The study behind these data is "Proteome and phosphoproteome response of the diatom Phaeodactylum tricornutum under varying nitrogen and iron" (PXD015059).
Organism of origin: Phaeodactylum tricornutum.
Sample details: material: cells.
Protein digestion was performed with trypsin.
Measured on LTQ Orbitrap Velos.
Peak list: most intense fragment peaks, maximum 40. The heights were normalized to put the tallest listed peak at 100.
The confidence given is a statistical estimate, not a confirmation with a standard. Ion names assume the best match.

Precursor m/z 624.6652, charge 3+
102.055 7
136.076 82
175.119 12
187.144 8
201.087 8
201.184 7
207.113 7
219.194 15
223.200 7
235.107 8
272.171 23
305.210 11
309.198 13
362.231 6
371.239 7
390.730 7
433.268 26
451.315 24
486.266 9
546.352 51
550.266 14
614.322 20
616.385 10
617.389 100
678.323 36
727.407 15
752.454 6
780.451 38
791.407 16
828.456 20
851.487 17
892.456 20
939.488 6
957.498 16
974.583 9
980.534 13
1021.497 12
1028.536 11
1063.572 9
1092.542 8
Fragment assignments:
  175.119 y1 +R
  550.266 y4 +DM[+15.9949]L
  678.323 y5 +Q
  791.407 y6 +I
  892.456 y7 +T
  1021.497 y8 +E
  1092.542 y9 +A
  362.231 b1 +[+304.2054]-G
  433.268 b2 +A
  546.352 b3 +L
  617.389 b4 +A
  780.451 b5 +Y
  851.487 b6 +A
  980.534 b7 +E
  371.239 y3-CH4SO
  486.266 y4-CH4SO
  614.322 y5-CH4SO
  727.407 y6-CH4SO
  828.456 y7-CH4SO
  957.498 y8-CH4SO
  1028.536 y9-CH4SO
  1063.572 b8-H2O
  201.087 int. AE
  207.113 int. AY-CO
  235.107 int. AY
  102.055 immonium E
  136.076 immonium Y
  305.210 intact tag
Candidates, best first:
1) [+304.2054]-GALAYAETIQDM[+15.9949]LR	very strong
Mods: an iTRAQ 8-plex tag on the N-terminus and oxidation on M12
Intensity explained: 81%
Bond coverage: 11 of 13
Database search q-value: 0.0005
Measured neutral mass: 1870.974 Da